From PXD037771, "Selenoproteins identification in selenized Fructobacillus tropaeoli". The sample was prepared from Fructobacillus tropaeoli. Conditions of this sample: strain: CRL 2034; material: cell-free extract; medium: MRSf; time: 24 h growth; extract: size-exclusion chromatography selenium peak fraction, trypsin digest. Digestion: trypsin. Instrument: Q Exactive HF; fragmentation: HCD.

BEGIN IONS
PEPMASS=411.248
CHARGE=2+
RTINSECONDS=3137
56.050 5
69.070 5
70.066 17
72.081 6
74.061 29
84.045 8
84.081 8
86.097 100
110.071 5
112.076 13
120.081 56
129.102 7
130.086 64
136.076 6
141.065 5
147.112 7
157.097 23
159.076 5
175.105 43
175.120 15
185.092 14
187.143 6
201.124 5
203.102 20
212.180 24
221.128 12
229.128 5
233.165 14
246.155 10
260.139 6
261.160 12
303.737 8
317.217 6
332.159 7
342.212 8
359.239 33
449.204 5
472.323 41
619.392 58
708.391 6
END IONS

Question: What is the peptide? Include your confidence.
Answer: TTFLLAR
Estimated confidence: 99%

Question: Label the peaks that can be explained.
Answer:
ion	m/z
y1	175.120
y2	246.155
y3	359.239
y4	472.323
y5	619.392
b2	203.102
y2-NH3	229.128
y3-NH3	342.212
b2-H2O	185.092
b3-H2O	332.159
a1	74.061
a2	175.105
internal FL-CO	233.165
internal FL	261.160
immonium L/I	86.097
immonium F	120.081

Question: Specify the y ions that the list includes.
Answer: y1, y2, y3, y4 and y5.

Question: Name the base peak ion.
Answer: You are looking at immonium L/I at m/z 86.097, which corresponds to the immonium ion of leucine or isoleucine.